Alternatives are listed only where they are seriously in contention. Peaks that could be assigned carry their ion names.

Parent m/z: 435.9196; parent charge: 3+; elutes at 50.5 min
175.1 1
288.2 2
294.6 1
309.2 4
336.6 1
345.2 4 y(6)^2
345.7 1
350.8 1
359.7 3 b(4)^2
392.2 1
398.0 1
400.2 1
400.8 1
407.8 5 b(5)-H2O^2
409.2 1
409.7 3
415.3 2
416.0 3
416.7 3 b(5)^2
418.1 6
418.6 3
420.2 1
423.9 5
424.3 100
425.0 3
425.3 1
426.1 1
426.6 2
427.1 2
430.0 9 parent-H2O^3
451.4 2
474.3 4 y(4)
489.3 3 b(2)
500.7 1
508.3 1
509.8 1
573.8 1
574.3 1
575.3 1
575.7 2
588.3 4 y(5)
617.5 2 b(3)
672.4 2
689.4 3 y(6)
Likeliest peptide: (tmtpro)-LAQTNGELR, confident
Mods: a TMTpro tag on the N-terminus
Calculated mass: 1304.7373 Da
Explained intensity: 20%
From protein: Uncharacterized protein (KY5_6405c, A0A291QIZ3)
Taxon: Streptomyces formicae
Neutral mass: 1304.737 Da
Order not fixed by the main ion series: L1-A2, G6-R9

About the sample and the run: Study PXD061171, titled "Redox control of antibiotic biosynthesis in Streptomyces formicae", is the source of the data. The analysed material came from Streptomyces formicae. The sample: material: whole-cell biomass; medium: SFM agar; time: 5 days growth. The proteins underwent trypsin digestion. Data were collected with CID fragmentation on Orbitrap Eclipse. The fragment scans are low resolution (about ±0.5 m/z).